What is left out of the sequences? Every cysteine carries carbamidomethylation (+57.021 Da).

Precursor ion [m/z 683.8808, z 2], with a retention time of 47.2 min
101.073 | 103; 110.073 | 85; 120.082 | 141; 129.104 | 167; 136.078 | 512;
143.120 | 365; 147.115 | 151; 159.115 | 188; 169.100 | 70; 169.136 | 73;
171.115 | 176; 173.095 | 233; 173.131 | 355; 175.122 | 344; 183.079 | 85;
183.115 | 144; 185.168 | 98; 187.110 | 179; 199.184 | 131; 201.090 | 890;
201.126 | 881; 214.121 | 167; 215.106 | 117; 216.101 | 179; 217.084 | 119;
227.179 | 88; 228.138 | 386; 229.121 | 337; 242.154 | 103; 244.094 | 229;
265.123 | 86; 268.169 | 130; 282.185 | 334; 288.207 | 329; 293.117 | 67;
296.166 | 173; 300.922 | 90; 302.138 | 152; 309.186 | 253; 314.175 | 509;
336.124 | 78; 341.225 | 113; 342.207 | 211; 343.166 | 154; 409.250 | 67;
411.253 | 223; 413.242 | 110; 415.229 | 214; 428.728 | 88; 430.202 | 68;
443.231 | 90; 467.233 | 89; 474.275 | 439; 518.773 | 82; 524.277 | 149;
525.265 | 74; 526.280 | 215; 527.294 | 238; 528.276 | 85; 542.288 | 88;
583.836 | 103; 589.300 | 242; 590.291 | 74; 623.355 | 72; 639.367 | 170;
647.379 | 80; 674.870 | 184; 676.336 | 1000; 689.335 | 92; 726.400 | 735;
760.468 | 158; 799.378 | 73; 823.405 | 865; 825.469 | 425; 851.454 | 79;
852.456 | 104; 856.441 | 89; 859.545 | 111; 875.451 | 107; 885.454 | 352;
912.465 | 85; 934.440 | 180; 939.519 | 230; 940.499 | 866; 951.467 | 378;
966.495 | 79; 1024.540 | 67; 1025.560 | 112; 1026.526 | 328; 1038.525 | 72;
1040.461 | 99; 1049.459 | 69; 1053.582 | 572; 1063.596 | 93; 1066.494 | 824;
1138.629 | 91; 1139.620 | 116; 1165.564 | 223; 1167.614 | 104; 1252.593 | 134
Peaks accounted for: 110.073 imm(H), 173.095 a2, 175.122 y1, 183.079 b2-18, 201.090 b2, 296.166 b3-18, 302.138 int DVS, 314.175 b3, 342.207 int ILD, 409.250 b4-18, 411.253 y3, 413.242 y7^2+, 524.277 b5-18, 526.280 y4, 527.294 y9^2+, 542.288 b5, 583.836 y10^2+, 639.367 y5, 674.870 precursor-18^2+, 726.400 y6, 825.469 y7, 940.499 y8, 1053.582 y9
Best hit: EAILDVSIDHVR
Confidence in the match: 99%
Other candidates: none
Theoretical neutral mass: 1365.7252 Da; Precursor mass error: +16.0 ppm; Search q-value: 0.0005; Order taken from the database: E1-A2, H10-V11
Probable second peptide in the scan: LSVDQFSDGEIR [z=2] - 201.126 b2, 288.207 y2, 474.275 y4, 589.300 y5, 676.336 y6, 823.405 y7, 951.467 y8, 1066.494 y9, 1165.564 y10, 1252.593 y11

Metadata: The proteins underwent trypsin digestion. MS instrument: Q Exactive HF-X | fragmentation: HCD.